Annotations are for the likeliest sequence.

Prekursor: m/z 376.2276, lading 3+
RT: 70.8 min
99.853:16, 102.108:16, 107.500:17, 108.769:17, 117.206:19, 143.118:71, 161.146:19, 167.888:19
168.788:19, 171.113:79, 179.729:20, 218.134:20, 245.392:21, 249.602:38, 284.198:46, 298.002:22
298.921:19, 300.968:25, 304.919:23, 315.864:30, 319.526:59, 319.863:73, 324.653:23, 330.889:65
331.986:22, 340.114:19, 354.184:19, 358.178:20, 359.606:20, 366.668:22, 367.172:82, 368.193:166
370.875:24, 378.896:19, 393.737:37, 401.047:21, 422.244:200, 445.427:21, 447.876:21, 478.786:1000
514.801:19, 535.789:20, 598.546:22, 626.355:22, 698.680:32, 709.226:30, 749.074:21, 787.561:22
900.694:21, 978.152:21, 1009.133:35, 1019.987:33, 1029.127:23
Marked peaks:
393.737: y7^2
422.244: y8^2
478.786: y9^2
319.526: y9^3
171.113: b2
284.198: b3
626.355: b7
143.118: a2
Best candidate: AVIGGIDGRLR
Certainty: 90%
PTMs: none
Elemental formula: C48H87N17O14
Error: -0.8 ppm
Share of listed intensity explained: 54%
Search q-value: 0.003
Residues the ladder does not order: A1-V2, G5-D7, G8-R11

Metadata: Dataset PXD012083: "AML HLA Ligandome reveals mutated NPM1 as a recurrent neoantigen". The sample was taken from Homo sapiens. The study profiles HLA class I and class II (HLA-DR) ligandomes of primary acute myeloid leukemia tumor samples and two AML cell lines to look for endogenous neoantigens from recurrent shared mutations such as NPM1. Thirteen patient PBMC samples were each measured three times with complementary acquisition methods on an Orbitrap Elite, and the cell lines were measured on a Fusion Lumos. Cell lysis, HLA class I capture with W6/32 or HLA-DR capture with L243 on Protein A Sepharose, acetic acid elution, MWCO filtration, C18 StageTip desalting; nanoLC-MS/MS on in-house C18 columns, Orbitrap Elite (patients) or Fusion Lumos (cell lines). Recorded for this sample: material: peripheral blood mononuclear cells; clinical group: acute myeloid leukemia; extract: HLA-bound peptides (immunoprecipitation). Take into account that no protease digestion was applied to these peptides. Precursor fragmentation: CID.